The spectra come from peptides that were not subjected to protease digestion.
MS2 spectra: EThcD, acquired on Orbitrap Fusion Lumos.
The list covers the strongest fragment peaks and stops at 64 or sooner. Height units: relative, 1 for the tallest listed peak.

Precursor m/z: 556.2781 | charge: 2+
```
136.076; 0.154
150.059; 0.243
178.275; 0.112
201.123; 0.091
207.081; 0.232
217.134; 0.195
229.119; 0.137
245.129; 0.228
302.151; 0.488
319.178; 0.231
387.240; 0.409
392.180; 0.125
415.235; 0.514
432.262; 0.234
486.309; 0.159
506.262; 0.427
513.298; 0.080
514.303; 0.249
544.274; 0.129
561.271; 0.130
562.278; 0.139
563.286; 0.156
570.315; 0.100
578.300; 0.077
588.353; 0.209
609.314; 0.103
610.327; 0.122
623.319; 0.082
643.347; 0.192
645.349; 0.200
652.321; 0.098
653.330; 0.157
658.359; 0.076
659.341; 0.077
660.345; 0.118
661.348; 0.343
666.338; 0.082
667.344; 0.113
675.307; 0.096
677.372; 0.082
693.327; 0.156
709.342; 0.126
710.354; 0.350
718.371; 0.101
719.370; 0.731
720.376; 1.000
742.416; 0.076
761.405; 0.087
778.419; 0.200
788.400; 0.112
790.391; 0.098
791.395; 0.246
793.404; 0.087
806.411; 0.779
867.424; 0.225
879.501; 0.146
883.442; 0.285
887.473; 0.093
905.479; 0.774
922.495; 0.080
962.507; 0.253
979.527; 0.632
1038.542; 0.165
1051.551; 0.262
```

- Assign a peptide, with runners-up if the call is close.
    EVYPFGIVGM	0.99

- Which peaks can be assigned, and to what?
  [(136.076, "Imm-Y"), (150.059, "y1"), (201.123, "a2"), (207.081, "y2"), (217.134, "int(PF-CO)"), (229.119, "b2"), (245.129, "int(PF)"), (302.151, "int(PFG)"), (392.180, "b3"), (415.235, "int(PFGI)"), (506.262, "c4"), (514.303, "int(PFGIV)"), (623.319, "y6"), (652.321, "c5-H"), (653.330, "c5"), (693.327, "b6"), (709.342, "c6-H"), (710.354, "c6"), (720.376, "y7"), (778.419, "a7"), (788.400, "b7-H2O"), (806.411, "b7"), (867.424, "z8"), (883.442, "y8"), (887.473, "b8-H2O"), (905.479, "b8"), (962.507, "b9"), (979.527, "c9")]

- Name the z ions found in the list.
  z8.